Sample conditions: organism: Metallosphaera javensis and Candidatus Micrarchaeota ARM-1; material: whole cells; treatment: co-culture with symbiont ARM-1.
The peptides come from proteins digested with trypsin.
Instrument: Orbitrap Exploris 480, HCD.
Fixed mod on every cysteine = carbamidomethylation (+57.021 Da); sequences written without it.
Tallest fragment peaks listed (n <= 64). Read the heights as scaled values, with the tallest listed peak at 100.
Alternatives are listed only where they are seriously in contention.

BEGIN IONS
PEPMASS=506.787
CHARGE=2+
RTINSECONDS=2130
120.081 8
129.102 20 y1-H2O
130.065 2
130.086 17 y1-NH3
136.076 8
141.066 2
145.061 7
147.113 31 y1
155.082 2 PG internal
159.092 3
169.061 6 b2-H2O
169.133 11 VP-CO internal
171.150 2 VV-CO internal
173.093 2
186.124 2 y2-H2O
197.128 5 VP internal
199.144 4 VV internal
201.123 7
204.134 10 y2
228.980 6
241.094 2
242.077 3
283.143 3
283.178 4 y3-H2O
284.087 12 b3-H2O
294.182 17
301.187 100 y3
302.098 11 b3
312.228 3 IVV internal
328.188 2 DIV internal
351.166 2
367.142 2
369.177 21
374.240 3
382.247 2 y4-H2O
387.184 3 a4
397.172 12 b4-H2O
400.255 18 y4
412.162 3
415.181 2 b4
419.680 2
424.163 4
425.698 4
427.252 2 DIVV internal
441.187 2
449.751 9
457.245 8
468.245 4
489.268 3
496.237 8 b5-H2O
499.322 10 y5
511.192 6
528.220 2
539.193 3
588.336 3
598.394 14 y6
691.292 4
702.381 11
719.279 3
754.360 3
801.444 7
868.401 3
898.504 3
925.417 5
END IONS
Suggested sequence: EGDIVVVPGK [secure]
Modified residues: none; Calculated monoisotopic mass: 1011.5601 Da; Backbone bonds with an ion: 7 of 9; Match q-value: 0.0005; Measured neutral mass: 1011.559 Da; Stretches of unproven order: E1-D3
Probably co-isolated: IPVNVDGGLK, 2+, precursor 506.29. Ions: 374.240 -> y4, 489.268 -> y5, 588.336 -> y6, 702.381 -> y7, 801.444 -> y8, 898.504 -> y9